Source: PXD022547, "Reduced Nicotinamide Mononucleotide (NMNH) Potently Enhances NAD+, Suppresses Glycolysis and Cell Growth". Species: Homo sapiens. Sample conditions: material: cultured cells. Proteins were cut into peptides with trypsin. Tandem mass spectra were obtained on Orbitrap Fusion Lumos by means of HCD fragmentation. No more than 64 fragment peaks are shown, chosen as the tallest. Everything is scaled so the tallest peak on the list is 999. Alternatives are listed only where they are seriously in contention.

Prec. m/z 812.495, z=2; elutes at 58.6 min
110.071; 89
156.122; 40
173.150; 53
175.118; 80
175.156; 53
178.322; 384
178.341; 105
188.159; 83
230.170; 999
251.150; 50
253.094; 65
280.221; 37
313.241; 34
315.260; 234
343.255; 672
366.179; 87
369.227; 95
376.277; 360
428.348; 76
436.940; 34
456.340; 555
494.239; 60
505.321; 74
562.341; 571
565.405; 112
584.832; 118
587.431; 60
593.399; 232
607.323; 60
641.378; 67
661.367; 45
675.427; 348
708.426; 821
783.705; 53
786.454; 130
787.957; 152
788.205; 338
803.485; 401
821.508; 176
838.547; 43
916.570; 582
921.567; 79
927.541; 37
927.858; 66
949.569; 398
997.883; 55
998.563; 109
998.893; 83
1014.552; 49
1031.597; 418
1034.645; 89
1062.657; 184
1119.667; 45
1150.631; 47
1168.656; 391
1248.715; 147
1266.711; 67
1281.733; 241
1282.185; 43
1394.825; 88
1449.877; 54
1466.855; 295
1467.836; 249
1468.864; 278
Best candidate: (tmt)-LLHDLQIGEK(tmt)
Chance of being right: 0.99
Modifications: a TMT 6/10/11-plex tag on the N-terminus and a TMT 6/10/11-plex tag on K10
Calculated mass: 1622.9761 Da
Source protein: RNA-binding protein 25 (RBM25, P49756)
Position in protein: 146-155
Order not fixed by the main ion series: none
Annotated peaks: 110.071 is imm. H, 230.170 is cleaved tag, 251.150 is int. LH, 253.094 is int. HD, 315.260 is a1, 343.255 is b1, 366.179 is int. LHD, 376.277 is y1, 428.348 is a2, 456.340 is b2, 494.239 is int. HDLQ, 505.321 is y2, 562.341 is y3, 565.405 is a3, 584.832 is y8^2, 593.399 is b3, 641.378 is y9^2, 675.427 is y4, 708.426 is b4, 786.454 is y5-NH3, 803.485 is y5, 821.508 is b5, 916.570 is y6, 949.569 is b6, 1031.597 is y7, 1062.657 is b7, 1119.667 is b8, 1168.656 is y8, 1248.715 is b9, 1281.733 is y9